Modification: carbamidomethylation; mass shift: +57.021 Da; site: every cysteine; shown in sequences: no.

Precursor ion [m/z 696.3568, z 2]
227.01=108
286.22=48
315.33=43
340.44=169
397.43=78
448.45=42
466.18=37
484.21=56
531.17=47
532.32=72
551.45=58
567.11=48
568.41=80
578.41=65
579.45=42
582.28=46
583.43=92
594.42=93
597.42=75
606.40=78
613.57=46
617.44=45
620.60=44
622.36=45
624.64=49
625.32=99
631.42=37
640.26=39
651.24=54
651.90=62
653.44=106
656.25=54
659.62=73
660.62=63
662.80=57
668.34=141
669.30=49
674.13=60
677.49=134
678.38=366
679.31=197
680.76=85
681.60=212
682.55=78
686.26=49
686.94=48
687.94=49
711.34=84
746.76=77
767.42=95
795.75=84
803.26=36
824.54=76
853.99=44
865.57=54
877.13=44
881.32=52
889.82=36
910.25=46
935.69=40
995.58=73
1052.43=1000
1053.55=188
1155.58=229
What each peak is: {"397.43": "y3 +CFA", "597.42": "y5 +EA", "711.34": "y6 +N", "824.54": "y7 +L", "1052.43": "y9 +PM", "340.44": "b3 +ILI", "568.41": "b5 +PM", "681.60": "b6 +L", "795.75": "b7 +N", "995.58": "b9 +EA", "1155.58": "b10 +C", "682.55": "b6 isotope", "1053.55": "y9 isotope"}
Candidate peptides:
- ILIPMLNEACFA - very high, 99%
PTMs: only the fixed ones
Intensity explained: 41%
Cleavages seen: 6 of 11
Organism: Myxococcus xanthus
Measured neutral mass: 1390.699 Da
Termini: one end was not made by the enzyme

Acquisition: Species: Myxococcus xanthus DK 1622. The sample: strain: DK1622; material: colony cells from interaction zone; medium: CTT agar (1.5%); pairing: wild type with wild type (non-boundary); genotype: wild type. Digestion protease: trypsin. Instrument: LTQ Orbitrap Velos; fragmentation: CID. Fragment masses are of low resolution, good to about 0.5 m/z.